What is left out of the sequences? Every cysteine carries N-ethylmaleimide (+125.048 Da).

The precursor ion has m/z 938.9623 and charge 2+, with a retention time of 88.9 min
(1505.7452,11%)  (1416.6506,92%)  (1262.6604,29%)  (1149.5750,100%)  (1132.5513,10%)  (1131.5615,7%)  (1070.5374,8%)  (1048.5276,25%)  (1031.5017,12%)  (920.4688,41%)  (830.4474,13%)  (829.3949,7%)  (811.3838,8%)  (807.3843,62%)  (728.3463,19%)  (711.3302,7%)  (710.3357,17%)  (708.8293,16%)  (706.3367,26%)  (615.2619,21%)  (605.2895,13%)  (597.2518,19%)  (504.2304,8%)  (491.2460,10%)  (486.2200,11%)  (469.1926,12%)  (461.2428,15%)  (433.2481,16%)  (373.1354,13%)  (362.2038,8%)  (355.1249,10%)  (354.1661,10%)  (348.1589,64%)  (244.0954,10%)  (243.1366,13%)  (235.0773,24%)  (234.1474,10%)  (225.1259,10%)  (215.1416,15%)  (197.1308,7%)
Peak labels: y2 +SK = 234.1474, y3 +Q = 362.2038, y4 +E = 491.2460, y5 +N = 605.2895, y6 +T = 706.3367, y7 +T = 807.3843, y8 +L = 920.4688, y9 +Q = 1048.5276, y10 +T = 1149.5750, y11 +I = 1262.6604, y13 +DQ = 1505.7452, b2 +EL = 243.1366, b5 +EDQ = 615.2619, b6 +I = 728.3463, b7 +T = 829.3949, b9 +QL = 1070.5374, y9-NH3 = 1031.5017, y10-H2O = 1131.5615, y10-NH3 = 1132.5513, b2-H2O = 225.1259, b3-H2O = 354.1661, b4-H2O = 469.1926, b5-H2O = 597.2518, b6-H2O = 710.3357, b7-H2O = 811.3838, a2 = 215.1416, internal DQ = 244.0954, internal EDQ-H2O = 355.1249, internal EDQ = 373.1354, internal LEDQ = 486.2200
Proposed peptides:
* ELEDQITQLTTNEQSK: 0.99
Modifications: none
Monoisotopic mass: 1875.9062 Da
Precursor error: +2.1 ppm
Bonds covered: 12 of 15
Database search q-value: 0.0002
Protein: WD repeat-containing protein 55 homolog (CG14722, Q8T088)
Order taken from the database: E1-L2, D4-Q5, S15-K16

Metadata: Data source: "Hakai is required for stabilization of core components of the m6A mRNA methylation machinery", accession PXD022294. Sample: Drosophila melanogaster. The sample: strain: S2R+; material: cells; silac mix: Hakai knockdown (heavy) vs lacZ control knockdown (light), forward. The digest was prepared with trypsin. Mass spectrometer: Q Exactive Plus. Fragmentation method: HCD.